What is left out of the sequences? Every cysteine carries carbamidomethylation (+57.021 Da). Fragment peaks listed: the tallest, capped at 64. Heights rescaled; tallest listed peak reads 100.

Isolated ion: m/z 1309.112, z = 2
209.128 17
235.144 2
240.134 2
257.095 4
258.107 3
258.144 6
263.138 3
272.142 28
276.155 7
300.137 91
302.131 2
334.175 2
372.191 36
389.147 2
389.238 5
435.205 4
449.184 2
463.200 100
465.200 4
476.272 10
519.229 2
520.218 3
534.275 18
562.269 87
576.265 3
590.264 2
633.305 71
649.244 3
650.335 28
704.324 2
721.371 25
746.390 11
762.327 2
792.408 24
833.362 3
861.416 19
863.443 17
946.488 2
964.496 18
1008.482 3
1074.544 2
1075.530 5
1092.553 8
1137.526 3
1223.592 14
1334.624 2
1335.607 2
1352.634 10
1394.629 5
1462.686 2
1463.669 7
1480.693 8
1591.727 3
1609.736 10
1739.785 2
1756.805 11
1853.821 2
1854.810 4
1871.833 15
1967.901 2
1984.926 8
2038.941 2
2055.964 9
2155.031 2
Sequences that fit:
- (+26)-LCYVALDFEQEMQTAAASSSLEK, 90%
Intensity explained: 89%
Cleavages seen: 19 of 22
Stretches of unproven order: L1-C2, E22-K23
Peak assignments:
| m/z | ion |
|---|---|
| 235.14 | int YV-CO |
| 258.11 | int EQ |
| 258.14 | y2-H2O |
| 263.14 | int YV |
| 272.14 | a2 |
| 276.16 | y2 |
| 300.14 | b2 |
| 334.18 | int YVA |
| 389.15 | int QEM |
| 389.24 | y3 |
| 435.21 | a3 |
| 463.20 | b3 |
| 476.27 | y4 |
| 534.28 | a4 |
| 562.27 | b4 |
| 633.31 | b5 |
| 650.34 | y6 |
| 721.37 | y7 |
| 746.39 | b6 |
| 792.41 | y8 |
| 861.42 | b7 |
| 863.44 | y9 |
| 946.49 | y10-H2O |
| 964.50 | y10 |
| 1008.48 | b8 |
| 1074.54 | y11-H2O |
| 1075.53 | y11-NH3 |
| 1092.55 | y11 |
| 1137.53 | b9 |
| 1223.59 | y12 |
| 1334.62 | y13-H2O |
| 1335.61 | y13-NH3 |
| 1352.63 | y13 |
| 1394.63 | b11 |
| 1462.69 | y14-H2O |
| 1463.67 | y14-NH3 |
| 1480.69 | y14 |
| 1591.73 | y15-H2O |
| 1609.74 | y15 |
| 1739.79 | y16-NH3 |
| 1756.81 | y16 |
| 1853.82 | y17-H2O |
| 1854.81 | y17-NH3 |
| 1871.83 | y17 |
| 1967.90 | b17 |
| 1984.93 | y18 |
| 2038.94 | y19-NH3 |
| 2055.96 | y19 |
| 2155.03 | y20 |

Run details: The sample: organism: Heteractis magnifica; material: tentacle tissue. enzyme=trypsin. Acquisition: HCD on Q Exactive.